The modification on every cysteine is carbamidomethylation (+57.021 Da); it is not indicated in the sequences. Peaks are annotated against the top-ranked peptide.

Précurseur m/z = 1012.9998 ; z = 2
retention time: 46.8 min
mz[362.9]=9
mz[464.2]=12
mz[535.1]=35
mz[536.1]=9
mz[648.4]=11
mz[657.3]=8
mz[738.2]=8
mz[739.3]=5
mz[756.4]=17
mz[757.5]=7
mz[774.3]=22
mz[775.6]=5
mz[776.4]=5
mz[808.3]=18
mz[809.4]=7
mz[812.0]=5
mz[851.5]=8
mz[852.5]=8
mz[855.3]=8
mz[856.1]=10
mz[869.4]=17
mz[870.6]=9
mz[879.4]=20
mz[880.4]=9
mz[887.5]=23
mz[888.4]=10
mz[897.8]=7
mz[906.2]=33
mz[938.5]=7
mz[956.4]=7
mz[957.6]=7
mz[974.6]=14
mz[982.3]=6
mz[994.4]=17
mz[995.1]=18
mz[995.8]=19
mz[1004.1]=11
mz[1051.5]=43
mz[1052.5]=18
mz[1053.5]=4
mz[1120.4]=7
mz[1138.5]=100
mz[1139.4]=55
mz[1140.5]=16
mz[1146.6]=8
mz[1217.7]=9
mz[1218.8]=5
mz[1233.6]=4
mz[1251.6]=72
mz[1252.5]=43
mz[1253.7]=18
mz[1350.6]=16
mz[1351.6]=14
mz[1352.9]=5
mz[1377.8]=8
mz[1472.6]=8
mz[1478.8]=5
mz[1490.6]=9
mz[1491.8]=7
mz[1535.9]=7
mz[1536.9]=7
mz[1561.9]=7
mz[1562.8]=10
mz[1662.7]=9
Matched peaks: y4 (464.2), y5 +A (535.1), y6 +I (648.4), y7 +C (808.3), y8 +A (879.4), y9 +D (994.4), y10 +G (1051.5), y11 +S (1138.5), y12 +I (1251.6), y13 +V (1350.6), y14 +Q (1478.8), y16++ +SG (812.0), y17++ +S (855.3), y18++ +T (906.2), b8 (774.3), b9 +I (887.5), b10 +S (974.6), b12 +GD (1146.6), b13 +A (1217.7), b14 +C (1377.8), b15 +I (1490.6), b16 +A (1561.9), b17 +T (1662.7), y11-H2O (1120.4), y12-H2O (1233.6), b7-H2O (657.3), b8-H2O (756.4), b9-H2O (869.4), b10-H2O (956.4), b15-H2O (1472.6), p-H2O++ (1004.1), y5 isotope (536.1), y7 isotope (809.4), b9-H2O isotope (870.6), y8 isotope (880.4), b9 isotope (888.4), y10 isotope (1052.5), y11 isotope (1139.4), b13 isotope (1218.8), y12 isotope (1252.5), y13 isotope (1351.6)
Proposed sequence: TLTSSGQVISGDACIATSTR
P(correct): 99%
Formula: C81H141N25O33S; Mass error: +0.3 ppm; Intensity explained: 79%; Bond coverage: 15 of 19; Source protein: Kinesin-like protein KIF21B (Kif21b, Q9QXL1); Protein's organism: Mus musculus; Residues whose order the peaks leave open: T1-L2, S5-G6, S18-R20

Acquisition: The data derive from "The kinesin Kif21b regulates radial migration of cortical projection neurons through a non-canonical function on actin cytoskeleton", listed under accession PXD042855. This sample is of Mus musculus origin. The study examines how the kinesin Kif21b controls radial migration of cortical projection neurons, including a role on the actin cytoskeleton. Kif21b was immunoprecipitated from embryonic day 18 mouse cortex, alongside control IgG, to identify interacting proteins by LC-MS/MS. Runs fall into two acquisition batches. Cleaved with trypsin. Note that the data were acquired on Orbitrap Exploris 480 with CID fragmentation. Fragment tolerance: 0.5 m/z.